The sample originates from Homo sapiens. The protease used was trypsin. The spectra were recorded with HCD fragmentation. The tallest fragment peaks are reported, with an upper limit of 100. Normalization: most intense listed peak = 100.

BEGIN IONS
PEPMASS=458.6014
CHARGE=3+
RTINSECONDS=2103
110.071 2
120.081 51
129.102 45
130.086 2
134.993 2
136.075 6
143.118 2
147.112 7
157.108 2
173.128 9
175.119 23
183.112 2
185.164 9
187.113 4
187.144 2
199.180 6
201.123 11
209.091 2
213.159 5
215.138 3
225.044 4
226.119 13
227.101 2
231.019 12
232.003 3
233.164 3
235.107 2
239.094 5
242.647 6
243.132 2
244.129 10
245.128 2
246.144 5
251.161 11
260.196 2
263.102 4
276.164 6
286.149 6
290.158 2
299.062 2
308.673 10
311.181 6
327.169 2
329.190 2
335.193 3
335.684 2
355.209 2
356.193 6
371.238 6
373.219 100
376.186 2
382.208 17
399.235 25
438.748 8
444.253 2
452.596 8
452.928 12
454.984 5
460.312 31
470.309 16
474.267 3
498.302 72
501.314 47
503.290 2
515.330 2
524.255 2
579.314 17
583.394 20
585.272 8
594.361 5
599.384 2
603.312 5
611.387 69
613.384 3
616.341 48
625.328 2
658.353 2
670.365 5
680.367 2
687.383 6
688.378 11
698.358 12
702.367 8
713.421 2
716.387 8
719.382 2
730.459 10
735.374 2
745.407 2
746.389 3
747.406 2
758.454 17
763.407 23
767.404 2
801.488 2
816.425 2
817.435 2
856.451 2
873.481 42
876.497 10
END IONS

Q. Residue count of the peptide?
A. Residue count: 11.

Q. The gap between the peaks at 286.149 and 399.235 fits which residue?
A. For a gap of 113.086, the match is leucine or isoleucine (L/I), with residue mass 113.084.

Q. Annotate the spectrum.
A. 120.081 immonium F, 157.108 y(1)-18, 175.119 y(1), 185.164 internal LV-28, 187.113 y(3)(2+), 213.159 internal LV, 215.138 internal EL-28, 235.107 internal FD-28, 242.647 y(4)-17(2+), 243.132 internal EL, 244.129 internal DK, 251.161 y(4)(2+), 263.102 internal FD, 276.164 y(2), 286.149 b(2), 308.673 y(5)(2+), 355.209 y(3)-18, 356.193 y(3)-17, 371.238 a(3), 373.219 y(3), 376.186 internal LFD, 382.208 y(6)(2+), 399.235 b(3), 438.748 y(7)(2+), 452.596 precursor-18(3+), 452.928 precursor-17(3+), 470.309 a(4), 498.302 b(4), 501.314 y(4), 583.394 a(5), 594.361 b(5)-17, 611.387 b(5), 616.341 y(5), 730.459 a(6), 746.389 y(6)-17, 758.454 b(6), 763.407 y(6), 856.451 b(7)-17, 873.481 b(7), 876.497 y(7)

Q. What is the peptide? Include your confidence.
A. RELVLFDKPTR
Estimated confidence: 99%

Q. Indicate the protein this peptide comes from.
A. Divergent protein kinase domain 1B (DIPK1B, Q5VUD6), residues 135 to 145.

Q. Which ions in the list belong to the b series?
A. b2, b3, b4, b5, b6 and b7.

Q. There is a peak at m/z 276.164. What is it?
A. The peak at m/z 276.164 is the ion y(2), which here means the last 2 residues (TR), charge 1+.

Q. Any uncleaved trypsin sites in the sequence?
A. Yes, 1: after R1.